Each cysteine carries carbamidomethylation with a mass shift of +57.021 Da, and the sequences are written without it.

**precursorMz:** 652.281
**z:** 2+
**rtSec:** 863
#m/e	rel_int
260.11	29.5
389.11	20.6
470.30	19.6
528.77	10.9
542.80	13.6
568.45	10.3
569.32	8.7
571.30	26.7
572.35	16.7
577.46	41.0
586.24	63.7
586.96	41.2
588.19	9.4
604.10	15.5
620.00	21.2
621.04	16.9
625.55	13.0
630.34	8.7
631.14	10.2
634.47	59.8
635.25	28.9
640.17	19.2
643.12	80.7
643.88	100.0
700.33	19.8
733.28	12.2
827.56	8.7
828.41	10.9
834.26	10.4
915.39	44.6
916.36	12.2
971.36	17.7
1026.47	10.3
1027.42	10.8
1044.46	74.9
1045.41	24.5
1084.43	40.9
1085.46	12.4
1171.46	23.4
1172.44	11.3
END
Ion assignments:
470.30,y(4)
571.30,y(5)
700.33,y(6)
828.41,y(7)
915.39,y(8)
1044.46,y(9)
1172.44,y(10)
586.96,y(10)++
260.11,b(2)
389.11,b(3)
604.10,b(5)
733.28,b(6)
834.26,b(7)
971.36,b(8)
1084.43,b(9)
542.80,b(9)++
1171.46,b(10)
1026.47,y(9)-H2O
1027.42,y(9)-NH3
586.24,b(5)-H2O or b(10)++
643.12,prec-H2O++
916.36,y(8) iso1
1045.41,y(9) iso1
1085.46,b(9) iso1
Candidates:
#1 MQESQETHISN, probability 99%
Mods: none; Molecular formula: C51H82N16O22S; Theoretical neutral mass: 1302.5510 Da; Share of listed intensity explained: 63%; Bond coverage: 10 of 10; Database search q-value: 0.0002; Neutral mass: 1302.547 Da; Peptide ends: one end was not made by the enzyme; Residues the ladder does not order: none

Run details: Experimental condition: run type: standard; material: synthetic tryptic peptide pool. Note that the data were acquired on Orbitrap Fusion ETD with CID fragmentation. Fragment m/z values are accurate only to about 0.5. Sample: chemically synthesised peptides.